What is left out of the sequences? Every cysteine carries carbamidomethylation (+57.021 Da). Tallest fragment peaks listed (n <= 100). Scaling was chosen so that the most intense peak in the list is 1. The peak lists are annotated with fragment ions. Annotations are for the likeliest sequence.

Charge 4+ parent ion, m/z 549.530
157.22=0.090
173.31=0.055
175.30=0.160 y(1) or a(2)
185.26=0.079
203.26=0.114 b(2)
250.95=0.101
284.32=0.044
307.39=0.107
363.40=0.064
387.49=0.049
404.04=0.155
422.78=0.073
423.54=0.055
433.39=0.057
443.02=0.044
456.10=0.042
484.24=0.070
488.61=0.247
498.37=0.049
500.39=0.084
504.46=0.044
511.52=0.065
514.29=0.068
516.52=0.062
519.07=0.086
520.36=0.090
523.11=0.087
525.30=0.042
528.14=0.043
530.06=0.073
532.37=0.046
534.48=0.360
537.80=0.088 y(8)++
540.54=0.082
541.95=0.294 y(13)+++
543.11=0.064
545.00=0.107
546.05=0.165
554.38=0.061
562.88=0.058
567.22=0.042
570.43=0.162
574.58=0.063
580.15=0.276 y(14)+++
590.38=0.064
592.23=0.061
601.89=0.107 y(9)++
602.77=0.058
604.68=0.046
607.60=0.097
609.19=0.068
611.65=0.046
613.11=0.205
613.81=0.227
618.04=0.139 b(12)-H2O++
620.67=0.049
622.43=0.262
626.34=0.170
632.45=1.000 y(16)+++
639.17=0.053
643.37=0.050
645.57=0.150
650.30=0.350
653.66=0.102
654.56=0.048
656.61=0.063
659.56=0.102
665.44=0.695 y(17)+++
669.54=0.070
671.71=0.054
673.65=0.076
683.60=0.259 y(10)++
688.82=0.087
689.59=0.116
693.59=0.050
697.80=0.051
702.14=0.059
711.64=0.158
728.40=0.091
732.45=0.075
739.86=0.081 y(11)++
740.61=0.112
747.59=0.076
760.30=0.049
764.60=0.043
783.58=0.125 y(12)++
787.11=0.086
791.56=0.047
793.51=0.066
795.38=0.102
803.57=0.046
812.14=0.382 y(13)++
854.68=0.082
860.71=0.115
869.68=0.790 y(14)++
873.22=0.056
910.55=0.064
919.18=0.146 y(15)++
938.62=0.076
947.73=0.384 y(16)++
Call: TTVGVDGSLYKMHPQYSRR (0.99)
Modifications: none | Formula: C95H151N29O29S | Calculated monoisotopic mass: 2194.0953 Da | Backbone bonds with an ion: 10 of 18 | Source protein: hexokinase (LOC110086784, A0A6J0UWE8) | Location: 408-426 | Observed mass: 2194.091 Da | Residues whose order the peaks leave open: M12-R19

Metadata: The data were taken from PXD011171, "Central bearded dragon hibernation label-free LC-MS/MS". In terms of species, the sample is from Pogona vitticeps. Proteolytic enzyme: trypsin. Instrument of acquisition: Orbitrap Fusion Lumos. Fragment masses are of low resolution, good to about 0.5 m/z.